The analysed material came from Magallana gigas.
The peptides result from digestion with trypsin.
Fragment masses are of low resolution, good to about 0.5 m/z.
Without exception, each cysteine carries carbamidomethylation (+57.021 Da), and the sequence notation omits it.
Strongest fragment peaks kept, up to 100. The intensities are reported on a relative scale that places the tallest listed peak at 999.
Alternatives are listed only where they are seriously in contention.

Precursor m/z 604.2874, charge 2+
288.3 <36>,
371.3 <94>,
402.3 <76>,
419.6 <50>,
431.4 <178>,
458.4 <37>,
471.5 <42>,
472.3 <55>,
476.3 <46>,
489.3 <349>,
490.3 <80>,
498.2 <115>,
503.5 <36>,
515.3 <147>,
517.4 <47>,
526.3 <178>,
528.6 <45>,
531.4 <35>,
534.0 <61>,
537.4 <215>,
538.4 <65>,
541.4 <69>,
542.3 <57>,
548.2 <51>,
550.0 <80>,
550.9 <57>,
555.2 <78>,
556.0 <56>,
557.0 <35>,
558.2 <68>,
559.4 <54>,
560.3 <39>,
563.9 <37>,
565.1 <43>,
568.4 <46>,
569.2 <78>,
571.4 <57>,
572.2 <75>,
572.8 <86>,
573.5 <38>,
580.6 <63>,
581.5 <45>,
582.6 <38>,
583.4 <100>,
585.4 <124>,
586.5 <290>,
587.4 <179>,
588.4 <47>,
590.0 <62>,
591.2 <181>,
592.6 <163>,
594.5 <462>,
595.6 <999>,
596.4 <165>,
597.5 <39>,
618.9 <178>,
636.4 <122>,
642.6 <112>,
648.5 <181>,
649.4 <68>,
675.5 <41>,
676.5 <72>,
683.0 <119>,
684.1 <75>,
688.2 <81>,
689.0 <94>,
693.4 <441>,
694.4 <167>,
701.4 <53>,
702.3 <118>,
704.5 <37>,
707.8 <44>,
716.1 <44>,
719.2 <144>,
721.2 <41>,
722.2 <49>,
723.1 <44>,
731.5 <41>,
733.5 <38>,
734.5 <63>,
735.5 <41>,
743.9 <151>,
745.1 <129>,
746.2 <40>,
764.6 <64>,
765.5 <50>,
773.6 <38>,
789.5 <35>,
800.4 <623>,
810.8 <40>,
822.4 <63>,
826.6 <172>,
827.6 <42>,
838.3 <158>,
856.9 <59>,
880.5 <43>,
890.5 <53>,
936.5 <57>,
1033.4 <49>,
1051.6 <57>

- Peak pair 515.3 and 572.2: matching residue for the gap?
  Gap 56.9: glycine (G), residue mass 57.0.

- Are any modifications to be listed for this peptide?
  No, none.

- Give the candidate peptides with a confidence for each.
  GVDNEGFSNIR (confident)

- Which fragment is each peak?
  288.3,y(2)
402.3,y(3)
472.3,y(4)-17
489.3,y(4)
490.3,y(4) M+1
498.2,b(5)-17
515.3,b(5)
526.3,y(9)(2+)
555.2,b(6)-17
572.2,b(6)
595.6,precursor-18(2+)
636.4,y(5)
693.4,y(6)
694.4,y(6) M+1
701.4,b(7)-18
702.3,b(7)-17
719.2,b(7)
822.4,y(7)
936.5,y(8)
1051.6,y(9)

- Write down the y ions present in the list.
  y2, y3, y4, y5, y6, y7, y8 and y9.

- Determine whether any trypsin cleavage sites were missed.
  None.

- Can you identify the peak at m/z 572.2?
  The signal at m/z 572.2 is annotated b(6): the first 6 residues (GVDNEG), charge 1+.

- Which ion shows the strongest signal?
  It is precursor-18(2+) at m/z 595.6: the whole peptide after loss of water.